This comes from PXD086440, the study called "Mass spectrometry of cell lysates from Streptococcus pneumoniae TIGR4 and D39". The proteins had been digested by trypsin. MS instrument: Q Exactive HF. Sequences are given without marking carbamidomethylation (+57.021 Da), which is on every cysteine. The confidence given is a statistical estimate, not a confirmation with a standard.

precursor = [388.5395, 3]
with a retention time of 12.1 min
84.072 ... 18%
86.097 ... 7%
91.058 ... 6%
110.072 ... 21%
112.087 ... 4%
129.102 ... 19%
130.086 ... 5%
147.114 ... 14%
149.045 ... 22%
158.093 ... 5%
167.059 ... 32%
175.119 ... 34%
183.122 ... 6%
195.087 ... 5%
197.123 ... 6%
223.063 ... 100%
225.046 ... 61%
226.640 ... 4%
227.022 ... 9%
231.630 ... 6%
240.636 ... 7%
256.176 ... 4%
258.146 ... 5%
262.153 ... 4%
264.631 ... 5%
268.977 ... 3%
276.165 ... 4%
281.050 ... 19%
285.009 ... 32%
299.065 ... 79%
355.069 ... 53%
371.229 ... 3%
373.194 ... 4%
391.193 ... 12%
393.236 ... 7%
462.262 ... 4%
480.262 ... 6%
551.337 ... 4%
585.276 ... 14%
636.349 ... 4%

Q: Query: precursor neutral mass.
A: The calculation (m/z − 1.00728) × 3 returns 1162.597 Da.

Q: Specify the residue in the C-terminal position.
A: Arginine, R.

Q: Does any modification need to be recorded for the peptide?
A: No modification to report.

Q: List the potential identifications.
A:
1) RVHSVGHSER - almost certain

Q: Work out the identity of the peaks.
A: 175.119 y1; 110.072 H immonium; 585.276 y5; 391.193 y3; 240.636 b4^2; 393.236 b3; 197.123 b3^2; 480.262 b4; 231.630 b4-H2O^2; 158.093 y1-NH3; 264.631 y4^2; 256.176 b2; 636.349 b6; 462.262 b4-H2O; 112.087 R-NH3 immonium

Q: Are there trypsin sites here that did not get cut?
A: Missed cleavage count: 1; located after R1.

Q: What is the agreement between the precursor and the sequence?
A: Referenced to the computed m/z of 388.5391, the error is +1.0 ppm.